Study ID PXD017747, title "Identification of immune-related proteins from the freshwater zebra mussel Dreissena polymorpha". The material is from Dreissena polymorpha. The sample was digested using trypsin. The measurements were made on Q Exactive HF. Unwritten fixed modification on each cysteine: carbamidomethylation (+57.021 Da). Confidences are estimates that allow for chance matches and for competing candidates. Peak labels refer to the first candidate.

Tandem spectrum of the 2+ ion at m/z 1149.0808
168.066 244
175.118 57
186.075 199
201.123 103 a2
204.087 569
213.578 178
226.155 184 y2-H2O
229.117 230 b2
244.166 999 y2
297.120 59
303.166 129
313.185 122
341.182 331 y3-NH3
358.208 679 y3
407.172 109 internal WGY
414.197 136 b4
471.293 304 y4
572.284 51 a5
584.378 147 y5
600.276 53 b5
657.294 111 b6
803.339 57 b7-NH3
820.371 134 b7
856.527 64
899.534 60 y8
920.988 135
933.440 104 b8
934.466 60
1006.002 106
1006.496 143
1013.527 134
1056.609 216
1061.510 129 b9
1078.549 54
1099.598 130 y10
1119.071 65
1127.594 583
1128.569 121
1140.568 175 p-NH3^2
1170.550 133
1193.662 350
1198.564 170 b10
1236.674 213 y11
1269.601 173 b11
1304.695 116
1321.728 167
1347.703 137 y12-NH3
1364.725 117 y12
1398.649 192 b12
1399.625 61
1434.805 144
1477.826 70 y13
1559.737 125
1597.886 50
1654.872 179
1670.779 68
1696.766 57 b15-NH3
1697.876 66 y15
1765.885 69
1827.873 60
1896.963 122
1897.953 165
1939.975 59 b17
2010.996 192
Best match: VEGQWGYIQHAESGK(+43.01)IINPK (0.90)
Precursor mass error: -5.6 ppm; Share of listed intensity explained: 51%; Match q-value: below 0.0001; Protein: Uncharacterized protein (DPMN_089093, A0A9D4KVR5); Organism: Dreissena polymorpha; Neutral mass: 2296.147 Da; Residues whose order the peaks leave open: V1-E2, G3-Q4, S13-K15, P19-K20